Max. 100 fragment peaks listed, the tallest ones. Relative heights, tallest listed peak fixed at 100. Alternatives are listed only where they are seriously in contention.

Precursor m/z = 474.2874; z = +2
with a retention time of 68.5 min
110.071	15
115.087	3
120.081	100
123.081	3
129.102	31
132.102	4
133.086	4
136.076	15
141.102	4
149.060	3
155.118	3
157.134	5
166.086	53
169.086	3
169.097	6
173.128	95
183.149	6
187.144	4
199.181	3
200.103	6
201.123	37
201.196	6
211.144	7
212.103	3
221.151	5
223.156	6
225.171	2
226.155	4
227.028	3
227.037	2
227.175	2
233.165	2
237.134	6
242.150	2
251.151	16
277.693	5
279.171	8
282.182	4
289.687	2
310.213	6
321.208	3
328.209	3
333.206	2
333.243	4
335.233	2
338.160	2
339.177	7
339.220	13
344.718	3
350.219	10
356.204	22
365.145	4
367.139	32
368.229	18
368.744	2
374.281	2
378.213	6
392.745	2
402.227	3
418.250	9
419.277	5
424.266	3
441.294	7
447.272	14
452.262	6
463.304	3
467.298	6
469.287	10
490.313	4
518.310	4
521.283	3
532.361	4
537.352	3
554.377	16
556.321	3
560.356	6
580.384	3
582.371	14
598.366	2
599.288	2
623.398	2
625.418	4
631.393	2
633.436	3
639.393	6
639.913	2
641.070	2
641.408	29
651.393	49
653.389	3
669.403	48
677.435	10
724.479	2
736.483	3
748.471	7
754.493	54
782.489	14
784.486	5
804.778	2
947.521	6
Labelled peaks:
120.081  immonium F
166.086  y1
200.103  b2
279.171  y2
328.209  a3
339.177  b3-NH3
356.204  b3
441.294  a4
452.262  b4-NH3
469.287  b4
554.377  a5
582.371  b5
641.408  a6
651.393  b6-H2O
669.403  b6
748.471  y6
754.493  a7
782.489  b7
Candidate sequences: {"AQRIISLF": "99%"}
Mass error: +0.3 ppm; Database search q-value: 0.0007

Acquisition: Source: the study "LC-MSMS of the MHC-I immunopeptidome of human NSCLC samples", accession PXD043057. The specimen is from Homo sapiens. Experimental condition: material: lung tumor tissue; clinical group: non-small cell lung carcinoma; extract: MHC class I immunoprecipitation (W6/32), eluted peptides. The analysis was done without digesting the sample with a protease. Measurements were performed with orbitrap as the instrument.